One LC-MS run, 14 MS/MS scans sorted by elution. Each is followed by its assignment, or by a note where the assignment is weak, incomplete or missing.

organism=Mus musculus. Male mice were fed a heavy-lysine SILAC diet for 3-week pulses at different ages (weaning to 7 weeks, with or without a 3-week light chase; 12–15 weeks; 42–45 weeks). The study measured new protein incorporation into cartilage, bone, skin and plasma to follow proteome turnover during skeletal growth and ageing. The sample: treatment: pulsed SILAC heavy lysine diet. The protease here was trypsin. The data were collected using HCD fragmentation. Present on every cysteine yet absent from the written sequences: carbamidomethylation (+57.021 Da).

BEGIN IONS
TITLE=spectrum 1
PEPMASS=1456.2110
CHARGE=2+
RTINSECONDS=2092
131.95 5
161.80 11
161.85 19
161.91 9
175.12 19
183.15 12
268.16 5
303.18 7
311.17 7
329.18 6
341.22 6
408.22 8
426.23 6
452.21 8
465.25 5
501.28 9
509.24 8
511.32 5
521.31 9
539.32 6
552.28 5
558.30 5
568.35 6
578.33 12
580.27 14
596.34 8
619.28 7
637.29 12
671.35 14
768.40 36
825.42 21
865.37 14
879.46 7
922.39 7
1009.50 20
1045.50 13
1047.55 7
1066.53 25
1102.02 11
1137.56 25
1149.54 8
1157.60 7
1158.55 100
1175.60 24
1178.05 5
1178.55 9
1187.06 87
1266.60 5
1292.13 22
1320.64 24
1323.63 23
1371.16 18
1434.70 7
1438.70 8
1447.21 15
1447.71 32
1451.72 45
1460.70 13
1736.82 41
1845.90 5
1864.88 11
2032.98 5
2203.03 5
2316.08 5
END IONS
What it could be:
  GLTGPIGP[Oxidation]P[Oxidation]GPAGAP[Oxidation]GDKGEAGPSGPP[Oxidation]GPTGAR (moderate, 75%)
  something unlisted (very weak, 25%)
Measured neutral mass: 2910.407 Da
Explained peaks:
- 175.12: y1
- 303.18: y3
- 501.28: y5
- 558.30: y6
- 671.35: y7
- 768.40: y8
- 825.42: y9
- 1009.50: y11
- 1066.53: y12
- 1137.56: y13
- 1266.60: y14
- 1323.63: y15
- 1451.72: y16
- 1736.82: y19
- 1864.88: y21
- 2032.98: y23
- 1045.50: y24^2+
- 2203.03: y25
- 1102.02: y25^2+
- 2316.08: y26
- 1158.55: y26^2+
- 1187.06: y27^2+
- 1292.13: y29^2+
- 1320.64: y30^2+
- 1371.16: y31^2+
- 329.18: b4
- 426.23: b5
- 539.32: b6
- 596.34: b7
- 879.46: b10
- 1047.55: b12
- 1175.60: b14
- 1460.70: b17
- 1845.90: b21
- 1434.70: y16-NH3
- 1149.54: y26-H2O^2+
- 1178.05: y27-H2O^2+
- 1178.55: y27-NH3^2+
- 311.17: b4-H2O
- 408.22: b5-H2O
- 521.31: b6-H2O
- 578.33: b7-H2O
- 1157.60: b14-H2O
- 511.32: a6
- 568.35: a7
- 1447.21: precursor-H2O^2+
- 1447.71: precursor-NH3^2+
- 268.16: internal-GPI
- 452.21: internal-P[Oxidation]P[Oxidation]GPA
- 509.24: internal-P[Oxidation]P[Oxidation]GPAG

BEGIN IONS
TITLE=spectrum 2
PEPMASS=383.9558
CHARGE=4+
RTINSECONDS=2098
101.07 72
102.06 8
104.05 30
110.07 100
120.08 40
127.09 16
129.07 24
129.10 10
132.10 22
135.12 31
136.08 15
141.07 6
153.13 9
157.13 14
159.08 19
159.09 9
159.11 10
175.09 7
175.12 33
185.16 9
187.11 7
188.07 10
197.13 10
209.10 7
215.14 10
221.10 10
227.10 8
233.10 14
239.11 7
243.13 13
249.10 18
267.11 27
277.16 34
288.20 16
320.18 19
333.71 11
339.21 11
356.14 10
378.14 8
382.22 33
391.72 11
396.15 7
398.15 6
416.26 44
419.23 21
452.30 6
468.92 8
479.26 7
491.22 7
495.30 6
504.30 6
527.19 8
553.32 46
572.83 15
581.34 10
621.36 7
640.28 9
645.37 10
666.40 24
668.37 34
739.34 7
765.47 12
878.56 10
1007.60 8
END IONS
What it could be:
  GAMEHELVLHQLR (very strong, 99%)
Modifications: none | Molecular formula: C66H109N21O19S | Explained intensity: 59% | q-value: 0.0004 | Measured neutral mass: 1531.794 Da
Explained peaks:
- 175.12: y1
- 288.20: y2
- 416.26: y3
- 553.32: y4
- 277.16: y4^2+
- 666.40: y5
- 333.71: y5^2+
- 765.47: y6
- 878.56: y7
- 1007.60: y8
- 504.30: y8^2+
- 572.83: y9^2+
- 382.22: y9^3+
- 468.92: y11^3+
- 129.07: b2
- 495.30: y8-H2O^2+
- 101.07: a2
- 215.14: internal-EL-CO
- 239.11: internal-EH-CO
- 243.13: internal-EL
- 249.10: internal-EH-H2O
- 267.11: internal-EH
- 378.14: internal-EHE-H2O
- 396.15: internal-EHE
- 398.15: internal-MEH
- 479.26: internal-HELV
- 527.19: internal-MEHE
- 102.06: imm E
- 104.05: imm M
- 110.07: imm H

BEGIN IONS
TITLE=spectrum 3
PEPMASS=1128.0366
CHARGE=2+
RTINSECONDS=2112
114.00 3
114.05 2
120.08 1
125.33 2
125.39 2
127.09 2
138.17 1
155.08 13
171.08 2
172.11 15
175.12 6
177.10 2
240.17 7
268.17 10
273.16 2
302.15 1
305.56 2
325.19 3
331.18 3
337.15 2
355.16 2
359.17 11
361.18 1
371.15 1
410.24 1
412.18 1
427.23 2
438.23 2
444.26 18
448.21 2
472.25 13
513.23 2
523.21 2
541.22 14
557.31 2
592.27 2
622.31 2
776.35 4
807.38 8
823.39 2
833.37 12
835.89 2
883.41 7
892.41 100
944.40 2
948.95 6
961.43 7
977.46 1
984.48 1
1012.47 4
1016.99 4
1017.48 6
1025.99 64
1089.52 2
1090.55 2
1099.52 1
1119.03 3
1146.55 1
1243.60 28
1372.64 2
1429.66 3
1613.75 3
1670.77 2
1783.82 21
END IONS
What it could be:
  GFPGLP[Oxidation]GPSGEPGKQGPSGSSGER (strong, 90%)
Modifications: oxidation on P6 | Molecular formula: C95H147N29O35 | Explained intensity: 88% | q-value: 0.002 | Organism: Mus musculus | Measured neutral mass: 2254.059 Da
Explained peaks:
- 175.12: y1
- 361.18: y3
- 448.21: y4
- 592.27: y6
- 776.35: y8
- 833.37: y9
- 961.43: y10
- 1089.52: y11
- 1146.55: y12
- 1243.60: y13
- 622.31: y13^2+
- 1372.64: y14
- 1429.66: y15
- 1613.75: y17
- 807.38: y17^2+
- 1670.77: y18
- 835.89: y18^2+
- 1783.82: y19
- 892.41: y19^2+
- 948.95: y20^2+
- 977.46: y21^2+
- 1025.99: y22^2+
- 1099.52: y23^2+
- 302.15: b3
- 359.17: b4
- 472.25: b5
- 1012.47: b11
- 944.40: y10-NH3
- 883.41: y19-H2O^2+
- 1016.99: y22-H2O^2+
- 1017.48: y22-NH3^2+
- 177.10: a2
- 331.18: a4
- 444.26: a5
- 984.48: a11
- 1119.03: precursor-H2O^2+
- 127.09: internal-PG-CO
- 155.08: internal-PG
- 171.08: internal-P[Oxidation]G
- 268.17: internal-PGL
- 355.16: internal-P[Oxidation]GPS
- 371.15: internal-PSGE
- 412.18: internal-P[Oxidation]GPSG
- 438.23: internal-PGLP[Oxidation]G
- 541.22: internal-P[Oxidation]GPSGE
- 120.08: imm F

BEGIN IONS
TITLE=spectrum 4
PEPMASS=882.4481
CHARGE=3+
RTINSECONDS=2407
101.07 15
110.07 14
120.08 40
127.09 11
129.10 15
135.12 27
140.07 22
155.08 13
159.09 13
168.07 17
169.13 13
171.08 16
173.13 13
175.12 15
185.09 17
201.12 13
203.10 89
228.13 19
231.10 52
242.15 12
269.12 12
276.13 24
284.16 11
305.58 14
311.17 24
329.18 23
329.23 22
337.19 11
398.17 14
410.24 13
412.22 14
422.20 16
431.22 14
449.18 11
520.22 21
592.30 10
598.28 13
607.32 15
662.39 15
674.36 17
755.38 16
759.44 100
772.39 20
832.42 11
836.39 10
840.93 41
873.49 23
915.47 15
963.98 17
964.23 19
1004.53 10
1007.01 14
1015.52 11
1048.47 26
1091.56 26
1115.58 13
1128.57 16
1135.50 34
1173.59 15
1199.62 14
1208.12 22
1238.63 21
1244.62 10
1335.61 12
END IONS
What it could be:
  TEGGATVTVK[Label:13C(6)]DDQVFSMNPPK[Label:13C(6)]YDK[Label:13C(6)] (strong, 90%)
Modifications: a heavy SILAC label on K10, a heavy SILAC label on K21 and a heavy SILAC label on K24 | Molecular formula: C96[13C]18H179N29O40S | Explained intensity: 46% | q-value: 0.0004 | Organism: Mus musculus | Measured neutral mass: 2644.322 Da
Explained peaks:
- 431.22: y3
- 662.39: y5
- 759.44: y6
- 873.49: y7
- 1004.53: y8
- 1091.56: y9
- 1238.63: y10
- 915.47: y15^2+
- 1015.52: y17^2+
- 1115.58: y19^2+
- 1208.12: y22^2+
- 231.10: b2
- 135.12: y1-H2O
- 1007.01: y17-NH3^2+
- 398.17: b5-H2O
- 598.28: b7-H2O
- 203.10: a2
- 329.18: internal-GATV
- 329.23: internal-PPK[Label:13C(6)]
- 607.32: internal-PPK[Label:13C(6)]YD
- 101.07: imm Q
- 120.08: imm F

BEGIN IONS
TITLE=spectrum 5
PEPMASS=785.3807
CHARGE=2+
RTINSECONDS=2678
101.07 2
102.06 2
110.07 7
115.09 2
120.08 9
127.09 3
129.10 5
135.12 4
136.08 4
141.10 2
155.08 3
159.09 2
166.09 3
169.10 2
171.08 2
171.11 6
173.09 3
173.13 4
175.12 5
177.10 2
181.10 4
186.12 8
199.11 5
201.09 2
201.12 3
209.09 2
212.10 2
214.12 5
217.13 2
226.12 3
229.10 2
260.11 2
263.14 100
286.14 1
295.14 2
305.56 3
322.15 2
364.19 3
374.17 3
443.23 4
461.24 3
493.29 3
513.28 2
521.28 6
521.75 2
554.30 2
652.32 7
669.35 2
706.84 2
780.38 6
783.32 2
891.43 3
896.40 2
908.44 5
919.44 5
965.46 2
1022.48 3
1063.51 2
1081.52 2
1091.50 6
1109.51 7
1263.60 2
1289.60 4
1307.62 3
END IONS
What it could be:
  NVLGHMQQGGSPTPF (very strong, 99%)
Modifications: none | Molecular formula: C68H104N20O21S | Explained intensity: 70% | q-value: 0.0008 | Organism: Mus musculus | Measured neutral mass: 1568.747 Da
Explained peaks:
- 166.09: y1
- 263.14: y2
- 364.19: y3
- 461.24: y4
- 214.12: b2
- 521.28: b5
- 652.32: b6
- 780.38: b7
- 908.44: b8
- 965.46: b9
- 1022.48: b10
- 1109.51: b11
- 1307.62: b13
- 443.23: y4-H2O
- 1091.50: b11-H2O
- 1289.60: b13-H2O
- 186.12: a2
- 493.29: a5
- 1081.52: a11
- 171.11: internal-LG
- 181.10: internal-PT-H2O
- 199.11: internal-PT
- 260.11: internal-MQ
- 286.14: internal-SPT
- 101.07: imm Q
- 110.07: imm H
- 120.08: imm F

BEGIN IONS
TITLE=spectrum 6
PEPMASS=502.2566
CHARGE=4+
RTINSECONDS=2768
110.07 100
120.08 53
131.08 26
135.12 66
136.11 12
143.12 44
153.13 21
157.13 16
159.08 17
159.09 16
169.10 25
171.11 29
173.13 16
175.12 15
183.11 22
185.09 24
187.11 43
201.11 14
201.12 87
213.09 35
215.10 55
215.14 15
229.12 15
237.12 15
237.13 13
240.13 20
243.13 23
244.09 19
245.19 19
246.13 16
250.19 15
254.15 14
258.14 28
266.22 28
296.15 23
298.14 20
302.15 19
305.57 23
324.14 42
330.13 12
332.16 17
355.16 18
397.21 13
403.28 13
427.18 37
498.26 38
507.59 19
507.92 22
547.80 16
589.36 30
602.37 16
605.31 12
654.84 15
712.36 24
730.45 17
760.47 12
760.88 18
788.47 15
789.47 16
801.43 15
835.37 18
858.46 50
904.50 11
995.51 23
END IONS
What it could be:
  VDISAPDVDVHGPDWHLK[Label:13C(6)] (very strong, 99%)
Modifications: a heavy SILAC label on K18 | Molecular formula: C84[13C]6H134N24O28 | Explained intensity: 44% | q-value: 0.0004 | Organism: Mus musculus | Measured neutral mass: 2004.997 Da
Explained peaks:
- 153.13: y1
- 266.22: y2
- 403.28: y3
- 589.36: y4
- 801.43: y6
- 858.46: y7
- 995.51: y8
- 498.26: y8^2+
- 547.80: y9^2+
- 605.31: y10^2+
- 654.84: y11^2+
- 712.36: y12^2+
- 760.88: y13^2+
- 507.59: y13^3+
- 215.10: b2
- 135.12: y1-H2O
- 136.11: y1-NH3
- 397.21: b4-H2O
- 187.11: a2
- 330.13: internal-DVD
- 427.18: internal-PDVD
- 110.07: imm H
- 159.09: imm W
- 507.92: y13^3+ 13C

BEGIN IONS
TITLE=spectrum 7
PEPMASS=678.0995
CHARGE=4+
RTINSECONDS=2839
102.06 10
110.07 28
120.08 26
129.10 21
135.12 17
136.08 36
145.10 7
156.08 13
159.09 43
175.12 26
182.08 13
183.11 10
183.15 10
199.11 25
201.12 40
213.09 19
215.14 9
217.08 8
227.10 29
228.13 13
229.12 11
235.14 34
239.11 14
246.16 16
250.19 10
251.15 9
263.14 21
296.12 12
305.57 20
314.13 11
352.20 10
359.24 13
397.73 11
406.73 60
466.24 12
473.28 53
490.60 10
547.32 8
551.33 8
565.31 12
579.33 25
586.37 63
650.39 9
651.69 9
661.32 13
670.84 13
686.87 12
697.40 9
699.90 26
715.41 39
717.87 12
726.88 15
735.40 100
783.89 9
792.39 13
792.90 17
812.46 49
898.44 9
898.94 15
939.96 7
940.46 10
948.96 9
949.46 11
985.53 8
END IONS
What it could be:
  EVWDKDKTSIHIMPDTPEINLAR isolated at M+1 (very strong, 99%)
Modifications: none | Molecular formula: C119H190N32O38S | Explained intensity: 57% | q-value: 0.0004 | Organism: Mus musculus | Measured neutral mass: 2708.369 Da (M+1 peak)
Explained peaks:
- 175.12: y1
- 246.16: y2
- 359.24: y3
- 473.28: y4
- 586.37: y5
- 715.41: y6
- 812.46: y7
- 406.73: y7^2+
- 229.12: b2
- 726.88: b12^2+
- 792.39: b13^2+
- 898.44: b15^2+
- 948.96: b16^2+
- 697.40: y6-H2O
- 397.73: y7-H2O^2+
- 717.87: b12-H2O^2+
- 939.96: b16-H2O^2+
- 102.06: a1
- 201.12: a2
- 199.11: internal-TP
- 213.09: internal-PD
- 217.08: internal-DT
- 227.10: internal-PE
- 228.13: internal-IN
- 251.15: internal-IH
- 296.12: internal-PDT-H2O
- 314.13: internal-PDT
- 110.07: imm H
- 159.09: imm W
- 792.90: b13^2+ 13C
- 898.94: b15^2+ 13C
- 940.46: b16-H2O^2+ 13C
- 949.46: b16^2+ 13C

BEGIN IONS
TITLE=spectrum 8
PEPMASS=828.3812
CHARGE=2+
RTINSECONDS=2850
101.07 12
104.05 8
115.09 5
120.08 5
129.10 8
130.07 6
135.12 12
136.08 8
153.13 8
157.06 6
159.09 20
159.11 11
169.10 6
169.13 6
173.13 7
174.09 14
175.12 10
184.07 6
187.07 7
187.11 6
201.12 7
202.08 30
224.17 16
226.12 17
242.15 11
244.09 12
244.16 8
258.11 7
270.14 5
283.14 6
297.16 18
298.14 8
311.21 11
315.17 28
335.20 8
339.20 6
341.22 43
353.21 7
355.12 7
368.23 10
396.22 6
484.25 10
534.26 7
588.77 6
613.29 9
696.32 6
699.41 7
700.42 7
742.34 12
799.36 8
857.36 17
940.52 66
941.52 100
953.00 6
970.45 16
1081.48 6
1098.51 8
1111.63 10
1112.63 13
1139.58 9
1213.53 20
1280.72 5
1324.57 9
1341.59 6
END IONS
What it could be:
  NSLQDQLDEEMEAK[Label:13C(6)] (very strong, 99%)
Modifications: a heavy SILAC label on K14 | Molecular formula: C60[13C]6H108N18O29S | Explained intensity: 36% | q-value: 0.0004 | Organism: Mus musculus | Measured neutral mass: 1654.748 Da
Explained peaks:
- 153.13: y1
- 224.17: y2
- 353.21: y3
- 484.25: y4
- 613.29: y5
- 742.34: y6
- 857.36: y7
- 970.45: y8
- 1098.51: y9
- 1213.53: y10
- 1341.59: y11
- 202.08: b2
- 315.17: b3
- 135.12: y1-H2O
- 335.20: y3-H2O
- 1081.48: y9-NH3
- 1324.57: y11-NH3
- 184.07: b2-H2O
- 297.16: b3-H2O
- 298.14: b3-NH3
- 174.09: a2
- 101.07: imm Q
- 104.05: imm M

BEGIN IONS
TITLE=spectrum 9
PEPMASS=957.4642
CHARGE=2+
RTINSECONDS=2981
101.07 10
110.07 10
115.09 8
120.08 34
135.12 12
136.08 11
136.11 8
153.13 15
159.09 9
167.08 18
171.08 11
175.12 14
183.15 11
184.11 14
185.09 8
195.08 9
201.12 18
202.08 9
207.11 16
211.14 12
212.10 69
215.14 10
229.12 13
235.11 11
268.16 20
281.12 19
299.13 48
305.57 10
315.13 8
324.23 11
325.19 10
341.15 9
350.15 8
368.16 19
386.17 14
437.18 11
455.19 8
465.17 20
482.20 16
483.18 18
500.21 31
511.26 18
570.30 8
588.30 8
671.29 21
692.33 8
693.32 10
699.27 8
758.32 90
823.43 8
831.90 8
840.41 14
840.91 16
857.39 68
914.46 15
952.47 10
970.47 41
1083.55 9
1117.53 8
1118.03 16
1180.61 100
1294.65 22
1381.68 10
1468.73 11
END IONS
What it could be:
  FSPNSSNPIIVSCGWDK[Label:13C(6)] (very strong, 99%)
Modifications: a heavy SILAC label on K17 | Molecular formula: C78[13C]6H126N22O27S | Explained intensity: 72% | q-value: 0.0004 | Organism: Mus musculus | Measured neutral mass: 1912.914 Da
Explained peaks:
- 153.13: y1
- 268.16: y2
- 511.26: y4
- 671.29: y5
- 758.32: y6
- 857.39: y7
- 970.47: y8
- 1083.55: y9
- 1180.61: y10
- 1294.65: y11
- 1381.68: y12
- 1468.73: y13
- 840.41: y15^2+
- 235.11: b2
- 135.12: y1-H2O
- 136.11: y1-NH3
- 952.47: y8-H2O
- 831.90: y15-NH3^2+
- 207.11: a2
- 167.08: internal-SP-H2O
- 183.15: internal-PI-CO
- 184.11: internal-PN-CO
- 185.09: internal-SP
- 202.08: internal-NS
- 211.14: internal-PI
- 212.10: internal-PN
- 281.12: internal-SPN-H2O
- 299.13: internal-SPN
- 324.23: internal-PII
- 325.19: internal-NPI
- 386.17: internal-SPNS
- 500.21: internal-PNSSN
- 120.08: imm F
- 159.09: imm W
- 840.91: y15^2+ 13C

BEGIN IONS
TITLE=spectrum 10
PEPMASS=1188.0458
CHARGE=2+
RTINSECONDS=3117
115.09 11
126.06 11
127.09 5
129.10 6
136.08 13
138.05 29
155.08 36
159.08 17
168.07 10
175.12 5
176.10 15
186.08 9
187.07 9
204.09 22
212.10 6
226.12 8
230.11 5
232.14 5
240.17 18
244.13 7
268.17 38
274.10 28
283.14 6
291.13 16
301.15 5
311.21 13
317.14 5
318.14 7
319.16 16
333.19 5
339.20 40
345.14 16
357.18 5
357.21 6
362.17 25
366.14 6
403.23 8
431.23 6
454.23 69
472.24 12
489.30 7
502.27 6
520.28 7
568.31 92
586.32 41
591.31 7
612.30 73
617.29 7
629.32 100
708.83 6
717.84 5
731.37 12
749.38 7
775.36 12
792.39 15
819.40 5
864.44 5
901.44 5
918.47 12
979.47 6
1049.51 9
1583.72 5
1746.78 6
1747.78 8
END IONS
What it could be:
  KDLYANNVMSGGTTMYPGIADR[Deamidated] (strong, 90%)
Modifications: citrullination on R22 | Molecular formula: C101H159N27O35S2 | Explained intensity: 62% | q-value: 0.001 | Organism: Mus musculus | Measured neutral mass: 2374.077 Da
Explained peaks:
- 176.10: y1
- 291.13: y2
- 362.17: y3
- 629.32: y6
- 792.39: y7
- 244.13: b2
- 357.21: b3
- 520.28: b4
- 591.31: b5
- 819.40: b7
- 918.47: b8
- 1049.51: b9
- 1583.72: b15
- 1746.78: b16
- 159.08: y1-NH3
- 274.10: y2-NH3
- 345.14: y3-NH3
- 612.30: y6-NH3
- 775.36: y7-NH3
- 226.12: b2-H2O
- 339.20: b3-H2O
- 502.27: b4-H2O
- 901.44: b8-NH3
- 717.84: b14-H2O^2+
- 127.09: internal-PG-CO
- 155.08: internal-PG
- 187.07: internal-AD
- 268.17: internal-PGI
- 317.14: internal-GGTT
- 318.14: internal-YPG
- 357.18: internal-GIAD
- 431.23: internal-YPGI
- 454.23: internal-PGIAD
- 136.08: imm Y
- 1747.78: b16 13C

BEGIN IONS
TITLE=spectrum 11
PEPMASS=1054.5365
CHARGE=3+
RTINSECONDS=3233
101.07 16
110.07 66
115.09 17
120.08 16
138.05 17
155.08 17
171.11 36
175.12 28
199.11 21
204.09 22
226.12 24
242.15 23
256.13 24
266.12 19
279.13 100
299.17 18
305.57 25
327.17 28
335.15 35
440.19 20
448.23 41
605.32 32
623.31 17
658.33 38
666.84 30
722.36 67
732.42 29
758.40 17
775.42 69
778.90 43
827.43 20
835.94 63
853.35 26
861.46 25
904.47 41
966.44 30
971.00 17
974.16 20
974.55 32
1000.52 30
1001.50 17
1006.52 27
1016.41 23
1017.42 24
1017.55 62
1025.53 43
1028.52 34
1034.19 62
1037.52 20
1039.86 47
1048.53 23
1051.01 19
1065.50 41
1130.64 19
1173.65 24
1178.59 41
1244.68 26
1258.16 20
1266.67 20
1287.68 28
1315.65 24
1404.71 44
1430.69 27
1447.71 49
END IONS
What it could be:
  TPGAMEHELVLHQLRCN[Deamidated]GVLEGIRICR isolated at M+2 (strong, 90%)
Modifications: deamidation on N17 | Molecular formula: C133H223N43O40S3 | Explained intensity: 40% | Measured neutral mass: 3160.588 Da (M+2 peak)
Explained peaks:
- 175.12: y1
- 335.15: y2
- 448.23: y3
- 1287.68: y11
- 1447.71: y12
- 199.11: b2
- 256.13: b3
- 327.17: b4
- 853.35: b8
- 966.44: b9
- 1065.50: b10
- 1178.59: b11
- 1315.65: b12
- 658.33: b12^2+
- 722.36: b13^2+
- 778.90: b14^2+
- 1430.69: y12-NH3
- 440.19: b5-H2O
- 1404.71: b25-NH3^2+
- 171.11: a2
- 299.17: a4
- 226.12: internal-PGA
- 101.07: imm Q
- 110.07: imm H

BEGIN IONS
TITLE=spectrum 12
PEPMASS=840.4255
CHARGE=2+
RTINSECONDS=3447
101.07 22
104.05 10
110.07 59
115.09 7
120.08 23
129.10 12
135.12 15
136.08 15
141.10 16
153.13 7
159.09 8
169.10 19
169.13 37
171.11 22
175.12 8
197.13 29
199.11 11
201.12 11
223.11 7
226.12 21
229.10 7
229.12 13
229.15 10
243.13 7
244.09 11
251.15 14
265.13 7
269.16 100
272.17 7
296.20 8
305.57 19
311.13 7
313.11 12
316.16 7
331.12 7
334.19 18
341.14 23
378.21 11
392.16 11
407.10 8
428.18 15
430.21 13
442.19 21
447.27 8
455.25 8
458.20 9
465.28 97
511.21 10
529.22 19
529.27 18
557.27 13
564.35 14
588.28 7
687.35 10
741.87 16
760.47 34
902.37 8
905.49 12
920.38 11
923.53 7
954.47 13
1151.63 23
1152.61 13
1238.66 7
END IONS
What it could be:
  TPQDSPMYPVVPVHL (very strong, 99%)
Modifications: none | Molecular formula: C77H118N18O22S | Explained intensity: 68% | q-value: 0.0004 | Measured neutral mass: 1678.836 Da
Explained peaks:
- 269.16: y2
- 465.28: y4
- 564.35: y5
- 760.47: y7
- 923.53: y8
- 1151.63: y10
- 1238.66: y11
- 199.11: b2
- 442.19: b4
- 529.22: b5
- 920.38: b8
- 251.15: y2-H2O
- 447.27: y4-H2O
- 511.21: b5-H2O
- 902.37: b8-H2O
- 171.11: a2
- 169.13: internal-PV-CO
- 197.13: internal-PV
- 226.12: internal-PQ
- 229.10: internal-PM
- 244.09: internal-QD
- 296.20: internal-PVV
- 313.11: internal-QDS-H2O
- 331.12: internal-QDS
- 334.19: internal-PVH
- 341.14: internal-PQD
- 392.16: internal-PMY
- 428.18: internal-PQDS
- 588.28: internal-PMYPV
- 687.35: internal-PMYPVV
- 101.07: imm Q
- 104.05: imm M
- 110.07: imm H
- 136.08: imm Y

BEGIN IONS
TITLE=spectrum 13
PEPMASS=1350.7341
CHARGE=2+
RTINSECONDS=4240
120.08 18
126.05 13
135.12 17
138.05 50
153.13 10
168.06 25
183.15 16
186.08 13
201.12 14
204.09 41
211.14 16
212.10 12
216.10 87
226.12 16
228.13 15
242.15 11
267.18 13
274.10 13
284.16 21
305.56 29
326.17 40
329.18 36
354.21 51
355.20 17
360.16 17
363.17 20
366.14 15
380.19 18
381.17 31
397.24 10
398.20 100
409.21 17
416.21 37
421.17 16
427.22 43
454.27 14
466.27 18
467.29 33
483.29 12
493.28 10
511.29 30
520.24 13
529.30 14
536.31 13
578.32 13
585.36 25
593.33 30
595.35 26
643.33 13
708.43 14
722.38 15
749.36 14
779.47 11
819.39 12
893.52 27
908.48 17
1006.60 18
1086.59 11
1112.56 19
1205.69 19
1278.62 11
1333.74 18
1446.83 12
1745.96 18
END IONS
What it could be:
  TNISLPLDTPAMLQAQINALQISNK[Label:13C(6)] (very strong, 99%)
Modifications: a heavy SILAC label on K25 | Molecular formula: C111[13C]6H200N32O38S | Explained intensity: 54% | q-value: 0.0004 | Organism: Mus musculus | Measured neutral mass: 2699.454 Da
Explained peaks:
- 153.13: y1
- 267.18: y2
- 354.21: y3
- 467.29: y4
- 595.35: y5
- 708.43: y6
- 779.47: y7
- 893.52: y8
- 1006.60: y9
- 1205.69: y11
- 1333.74: y12
- 1446.83: y13
- 1745.96: y16
- 1086.59: y20^2+
- 216.10: b2
- 329.18: b3
- 416.21: b4
- 529.30: b5
- 135.12: y1-H2O
- 578.32: y5-NH3
- 398.20: b4-H2O
- 511.29: b5-H2O
- 183.15: internal-LP-CO
- 201.12: internal-IS
- 211.14: internal-LP
- 228.13: internal-NI
- 242.15: internal-LQ
- 326.17: internal-PLD
- 427.22: internal-PLDT

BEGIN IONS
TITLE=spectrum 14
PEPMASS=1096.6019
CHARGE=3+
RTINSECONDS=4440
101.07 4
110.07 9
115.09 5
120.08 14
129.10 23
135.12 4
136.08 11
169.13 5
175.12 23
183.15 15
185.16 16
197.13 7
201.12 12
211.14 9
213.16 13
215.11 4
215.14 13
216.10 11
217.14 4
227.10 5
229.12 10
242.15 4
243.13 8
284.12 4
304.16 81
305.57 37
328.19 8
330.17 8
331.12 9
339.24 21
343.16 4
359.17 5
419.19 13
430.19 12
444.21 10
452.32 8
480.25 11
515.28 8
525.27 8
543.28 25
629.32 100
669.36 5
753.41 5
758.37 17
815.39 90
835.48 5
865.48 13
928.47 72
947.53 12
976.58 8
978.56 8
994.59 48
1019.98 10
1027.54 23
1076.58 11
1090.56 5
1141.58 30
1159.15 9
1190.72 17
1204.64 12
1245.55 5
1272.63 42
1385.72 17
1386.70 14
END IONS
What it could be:
  VLDSGAPIKIPVGPETLGRIMNVIGEPIDER isolated at M+2 (very strong, 99%)
Modifications: none | Molecular formula: C145H245N39O45S | Explained intensity: 75% | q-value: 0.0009 | Organism: Mus musculus | Measured neutral mass: 3286.784 Da (M+2 peak)
Explained peaks:
- 175.12: y1
- 304.16: y2
- 419.19: y3
- 629.32: y5
- 758.37: y6
- 815.39: y7
- 928.47: y8
- 1027.54: y9
- 1141.58: y10
- 1272.63: y11
- 1385.72: y12
- 213.16: b2
- 328.19: b3
- 543.28: b6
- 753.41: b8
- 994.59: b10
- 1190.72: b12
- 525.27: b6-H2O
- 976.58: b10-H2O
- 835.48: b17-H2O^2+
- 185.16: a2
- 515.28: a6
- 169.13: internal-PV-CO
- 183.15: internal-PI-CO
- 197.13: internal-PV
- 201.12: internal-LD-CO
- 211.14: internal-PI
- 215.14: internal-TL
- 216.10: internal-SGA
- 227.10: internal-PE
- 229.12: internal-LD
- 284.12: internal-GPE
- 331.12: internal-DSGA
- 339.24: internal-PIK
- 359.17: internal-IMN
- 452.32: internal-PIKI
- 480.25: internal-PVGPE